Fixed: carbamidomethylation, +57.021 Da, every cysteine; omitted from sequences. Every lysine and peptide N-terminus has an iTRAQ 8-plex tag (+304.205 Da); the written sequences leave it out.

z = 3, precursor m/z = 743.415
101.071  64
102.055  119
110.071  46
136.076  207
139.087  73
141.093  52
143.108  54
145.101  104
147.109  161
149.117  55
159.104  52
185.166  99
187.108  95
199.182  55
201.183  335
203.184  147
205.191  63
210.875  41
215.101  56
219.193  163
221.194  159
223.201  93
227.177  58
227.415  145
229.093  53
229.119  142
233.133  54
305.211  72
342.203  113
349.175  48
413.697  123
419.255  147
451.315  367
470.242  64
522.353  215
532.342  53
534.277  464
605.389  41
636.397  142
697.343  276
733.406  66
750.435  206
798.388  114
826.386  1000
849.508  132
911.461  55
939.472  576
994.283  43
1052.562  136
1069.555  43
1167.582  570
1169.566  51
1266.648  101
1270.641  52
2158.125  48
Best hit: NDYELIDVLVNNAK [0.99]
PTMs: only the fixed ones
Formula: C85[13C]14H162N24[15N]2O31
Calculated monoisotopic mass: 2227.2310 Da
Backbone bonds with an ion: 13 of 13
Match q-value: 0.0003
Residues the ladder does not order: none
Fragment matches:
immonium E: 102.055
immonium Y: 136.076
DV-CO internal: 187.108
LI-CO internal: 199.182
DV internal: 215.101
LI internal: 227.177
NN internal: 229.093
ID internal: 229.119
whole tag: 305.211
LID internal: 342.203
b1: 419.255
y1: 451.315
y2: 522.353
b2: 534.277
y3: 636.397
b3: 697.343
y4-NH3: 733.406
y4: 750.435
a4: 798.388
b4: 826.386
y5: 849.508
b5: 939.472
b6: 1052.562
b7: 1167.582
b8: 1266.648

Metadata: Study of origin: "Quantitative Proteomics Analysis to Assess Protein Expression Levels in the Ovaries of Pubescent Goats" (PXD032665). Material from Capra hircus was analysed. Sample details: strain: Anhui white goat; material: ovary; itraq mix: prepubertal and pubertal ovaries. Protease used: trypsin. The measurements were made on Q Exactive HF.